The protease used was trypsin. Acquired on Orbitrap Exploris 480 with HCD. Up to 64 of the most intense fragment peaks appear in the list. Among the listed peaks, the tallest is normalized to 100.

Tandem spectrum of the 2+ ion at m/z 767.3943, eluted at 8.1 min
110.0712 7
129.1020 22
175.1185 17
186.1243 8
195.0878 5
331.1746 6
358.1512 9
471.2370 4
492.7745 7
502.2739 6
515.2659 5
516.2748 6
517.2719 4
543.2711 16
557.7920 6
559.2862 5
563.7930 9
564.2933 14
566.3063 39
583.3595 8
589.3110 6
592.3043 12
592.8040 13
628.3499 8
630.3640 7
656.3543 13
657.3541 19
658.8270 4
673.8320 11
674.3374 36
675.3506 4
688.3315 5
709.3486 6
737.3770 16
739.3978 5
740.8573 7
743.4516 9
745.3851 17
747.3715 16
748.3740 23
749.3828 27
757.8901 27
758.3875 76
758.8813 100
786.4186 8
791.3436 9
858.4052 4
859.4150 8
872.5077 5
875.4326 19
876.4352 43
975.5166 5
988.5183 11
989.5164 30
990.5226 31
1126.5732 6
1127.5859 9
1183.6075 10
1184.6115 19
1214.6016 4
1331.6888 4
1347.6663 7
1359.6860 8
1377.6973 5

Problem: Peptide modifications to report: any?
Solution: None.

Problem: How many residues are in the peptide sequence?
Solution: The peptide is 13 residues long.

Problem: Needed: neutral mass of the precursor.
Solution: 1532.774 Da [(m/z − 1.00728) × 2].

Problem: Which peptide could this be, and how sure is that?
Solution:
1) VTSDRCELKQQAR (0.99)

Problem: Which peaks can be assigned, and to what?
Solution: 175.1185 (y1), 502.2739 (y4), 557.7920 (y9-NH3++), 559.2862 (b5), 566.3063 (y9++), 630.3640 (y5), 658.8270 (y11-NH3++), 709.3486 (y12-NH3++), 743.4516 (y6), 758.3875 (precursor-H2O++), 758.8813 (precursor-NH3++), 791.3436 (b7), 872.5077 (y7), 975.5166 (y8), 1359.6860 (b12)

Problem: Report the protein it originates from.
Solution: Polymer-forming cytoskeletal protein (Amuc_1317, B2URQ6), residues 69 to 81.

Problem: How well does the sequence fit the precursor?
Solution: Taking 767.3937 as the calculated m/z, the error equals +0.7 ppm.